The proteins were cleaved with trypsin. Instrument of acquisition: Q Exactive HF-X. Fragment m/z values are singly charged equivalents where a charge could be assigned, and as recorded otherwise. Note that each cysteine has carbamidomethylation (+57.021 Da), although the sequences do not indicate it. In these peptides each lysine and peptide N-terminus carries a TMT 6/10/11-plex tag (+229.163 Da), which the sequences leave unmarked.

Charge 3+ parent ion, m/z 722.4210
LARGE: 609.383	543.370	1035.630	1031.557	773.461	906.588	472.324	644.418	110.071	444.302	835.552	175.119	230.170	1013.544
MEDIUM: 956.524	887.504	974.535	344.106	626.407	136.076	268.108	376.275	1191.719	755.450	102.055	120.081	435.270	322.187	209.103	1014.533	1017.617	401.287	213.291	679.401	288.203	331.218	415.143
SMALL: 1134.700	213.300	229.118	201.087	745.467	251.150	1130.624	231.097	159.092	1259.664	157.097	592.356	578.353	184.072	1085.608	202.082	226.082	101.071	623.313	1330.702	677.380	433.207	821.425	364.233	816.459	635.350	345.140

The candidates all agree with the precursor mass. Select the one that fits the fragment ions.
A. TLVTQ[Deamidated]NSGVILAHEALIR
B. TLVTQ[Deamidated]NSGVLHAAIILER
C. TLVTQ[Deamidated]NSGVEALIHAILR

Answer: C, TLVTQ[Deamidated]NSGVEALIHAILR.

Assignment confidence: high, 98%
Peak annotations: y1 +R at 175.119, y2 +L at 288.203, y3 +I at 401.287, y4 +A at 472.324, y5 +H at 609.383, y7 +LI at 835.552, y8 +A at 906.588, y9 +E at 1035.630, y10 +V at 1134.700, y11 +G at 1191.719, b1 +T at 331.218, b2 +L at 444.302, b3 +V at 543.370, b4 +T at 644.418, b5 +Q[Deamidated] at 773.461, b6 +N at 887.504, b7 +S at 974.535, b8 +G at 1031.557, b9 +V at 1130.624, b10 +E at 1259.664, b11 +A at 1330.702, y5-NH3 at 592.356, y9-H2O at 1017.617, b4-H2O at 626.407, b5-H2O at 755.450, b7-H2O at 956.524, b8-H2O at 1013.544, b8-NH3 at 1014.533, a5 at 745.467, int. GV at 157.097, int. NS-H2O at 184.072, int. EA at 201.087, int. NS at 202.082, int. HA at 209.103, int. VE at 229.118, int. TQ[Deamidated] at 231.097, int. IH at 251.150, int. IHA at 322.187, int. TQ[Deamidated]N at 345.140, int. LIH at 364.233, int. ALIH at 435.270, imm. E at 102.055, imm. H at 110.071, cleaved tag at 230.170